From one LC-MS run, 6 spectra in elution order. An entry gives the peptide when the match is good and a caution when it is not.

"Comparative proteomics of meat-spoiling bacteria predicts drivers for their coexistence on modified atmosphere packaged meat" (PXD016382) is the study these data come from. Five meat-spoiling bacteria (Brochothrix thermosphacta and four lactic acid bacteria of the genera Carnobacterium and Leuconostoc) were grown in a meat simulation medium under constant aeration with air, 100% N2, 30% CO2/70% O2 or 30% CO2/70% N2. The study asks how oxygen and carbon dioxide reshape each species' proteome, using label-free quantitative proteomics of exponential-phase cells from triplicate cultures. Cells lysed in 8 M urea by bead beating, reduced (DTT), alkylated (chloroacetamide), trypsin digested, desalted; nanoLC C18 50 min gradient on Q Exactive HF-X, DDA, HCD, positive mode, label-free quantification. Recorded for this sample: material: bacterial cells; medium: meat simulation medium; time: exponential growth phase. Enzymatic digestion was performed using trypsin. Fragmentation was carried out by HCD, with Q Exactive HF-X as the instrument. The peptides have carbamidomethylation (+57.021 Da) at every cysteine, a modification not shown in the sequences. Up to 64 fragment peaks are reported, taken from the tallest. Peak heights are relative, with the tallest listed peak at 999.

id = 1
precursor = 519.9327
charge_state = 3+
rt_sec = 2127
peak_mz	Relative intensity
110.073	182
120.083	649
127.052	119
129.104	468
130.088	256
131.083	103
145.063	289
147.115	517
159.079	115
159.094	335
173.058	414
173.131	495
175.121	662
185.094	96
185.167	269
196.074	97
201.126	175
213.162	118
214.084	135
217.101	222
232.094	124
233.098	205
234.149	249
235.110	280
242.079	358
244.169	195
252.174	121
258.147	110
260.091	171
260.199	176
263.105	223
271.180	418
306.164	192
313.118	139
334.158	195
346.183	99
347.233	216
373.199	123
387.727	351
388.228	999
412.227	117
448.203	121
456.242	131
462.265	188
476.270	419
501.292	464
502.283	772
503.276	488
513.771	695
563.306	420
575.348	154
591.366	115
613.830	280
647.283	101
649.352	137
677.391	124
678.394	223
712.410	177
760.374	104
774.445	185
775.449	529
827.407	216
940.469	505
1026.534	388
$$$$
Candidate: unknown
Measured neutral mass: 1556.776 Da

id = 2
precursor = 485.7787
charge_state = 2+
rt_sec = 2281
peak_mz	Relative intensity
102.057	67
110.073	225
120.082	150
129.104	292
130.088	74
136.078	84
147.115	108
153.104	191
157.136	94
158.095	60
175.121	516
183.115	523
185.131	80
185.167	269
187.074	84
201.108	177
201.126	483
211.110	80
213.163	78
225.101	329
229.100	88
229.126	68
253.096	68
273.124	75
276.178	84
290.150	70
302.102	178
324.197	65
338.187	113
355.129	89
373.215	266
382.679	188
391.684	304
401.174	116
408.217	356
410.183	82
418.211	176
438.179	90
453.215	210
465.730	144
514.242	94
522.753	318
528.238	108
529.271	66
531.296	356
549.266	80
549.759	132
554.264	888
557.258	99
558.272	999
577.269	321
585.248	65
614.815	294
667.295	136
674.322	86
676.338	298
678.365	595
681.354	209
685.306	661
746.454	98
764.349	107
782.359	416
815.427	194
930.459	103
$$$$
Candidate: no reliable match
Measured neutral mass: 969.543 Da

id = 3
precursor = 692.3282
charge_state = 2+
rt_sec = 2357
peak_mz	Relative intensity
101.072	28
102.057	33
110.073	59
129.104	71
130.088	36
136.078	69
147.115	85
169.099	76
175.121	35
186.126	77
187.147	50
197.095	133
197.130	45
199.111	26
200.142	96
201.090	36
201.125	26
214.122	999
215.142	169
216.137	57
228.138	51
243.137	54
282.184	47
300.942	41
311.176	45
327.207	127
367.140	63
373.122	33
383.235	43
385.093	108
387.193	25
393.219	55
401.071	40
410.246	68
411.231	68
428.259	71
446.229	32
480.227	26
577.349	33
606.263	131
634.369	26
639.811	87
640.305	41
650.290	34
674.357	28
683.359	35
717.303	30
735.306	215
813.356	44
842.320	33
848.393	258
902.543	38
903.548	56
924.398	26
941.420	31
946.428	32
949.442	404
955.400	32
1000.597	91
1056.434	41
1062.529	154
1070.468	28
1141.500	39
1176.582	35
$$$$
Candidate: no confident match
Measured neutral mass: 1382.642 Da

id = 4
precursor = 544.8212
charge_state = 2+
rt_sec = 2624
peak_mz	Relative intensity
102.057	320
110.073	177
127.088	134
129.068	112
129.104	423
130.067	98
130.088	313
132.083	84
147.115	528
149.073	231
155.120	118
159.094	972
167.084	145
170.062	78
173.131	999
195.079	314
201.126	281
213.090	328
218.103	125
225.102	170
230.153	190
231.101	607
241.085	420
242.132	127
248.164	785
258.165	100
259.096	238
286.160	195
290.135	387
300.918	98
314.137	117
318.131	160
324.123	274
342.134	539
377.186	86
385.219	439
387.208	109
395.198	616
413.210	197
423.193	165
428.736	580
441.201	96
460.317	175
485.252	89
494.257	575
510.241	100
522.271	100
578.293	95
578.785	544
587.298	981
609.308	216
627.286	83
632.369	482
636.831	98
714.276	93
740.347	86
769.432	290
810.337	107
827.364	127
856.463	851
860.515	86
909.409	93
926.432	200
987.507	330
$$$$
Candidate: EVVATIISEK
Conf.: doubtful
Measured neutral mass: 1087.628 Da
What each peak is:
- a1, 102.06
- y1-NH3, 130.09
- y1, 147.12
- a2, 201.13
- y8, 860.52

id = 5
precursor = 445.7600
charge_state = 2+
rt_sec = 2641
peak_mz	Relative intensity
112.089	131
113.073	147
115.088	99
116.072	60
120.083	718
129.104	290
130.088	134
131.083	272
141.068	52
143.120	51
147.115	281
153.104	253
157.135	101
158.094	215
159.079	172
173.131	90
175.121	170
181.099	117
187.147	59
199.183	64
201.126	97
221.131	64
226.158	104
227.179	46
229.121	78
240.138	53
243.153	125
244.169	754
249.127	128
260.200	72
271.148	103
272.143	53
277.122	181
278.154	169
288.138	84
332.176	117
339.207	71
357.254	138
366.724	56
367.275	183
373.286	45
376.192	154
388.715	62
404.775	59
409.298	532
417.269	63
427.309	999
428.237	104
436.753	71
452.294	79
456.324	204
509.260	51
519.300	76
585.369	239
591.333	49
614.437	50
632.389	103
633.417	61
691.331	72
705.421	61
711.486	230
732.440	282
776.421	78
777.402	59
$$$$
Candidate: no reliable match
Measured neutral mass: 889.505 Da

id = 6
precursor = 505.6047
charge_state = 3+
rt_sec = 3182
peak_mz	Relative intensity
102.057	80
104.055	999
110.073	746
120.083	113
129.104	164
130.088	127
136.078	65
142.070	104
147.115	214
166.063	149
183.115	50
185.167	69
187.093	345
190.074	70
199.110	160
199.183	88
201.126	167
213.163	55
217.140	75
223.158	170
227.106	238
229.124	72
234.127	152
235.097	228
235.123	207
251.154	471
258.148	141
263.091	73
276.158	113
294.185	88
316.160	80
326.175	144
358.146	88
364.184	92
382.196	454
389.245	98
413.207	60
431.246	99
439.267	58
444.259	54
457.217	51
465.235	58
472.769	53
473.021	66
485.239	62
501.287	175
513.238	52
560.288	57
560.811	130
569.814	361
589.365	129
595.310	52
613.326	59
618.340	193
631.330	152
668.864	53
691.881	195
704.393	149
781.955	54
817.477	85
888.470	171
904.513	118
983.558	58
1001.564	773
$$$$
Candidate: unknown
Measured neutral mass: 1513.792 Da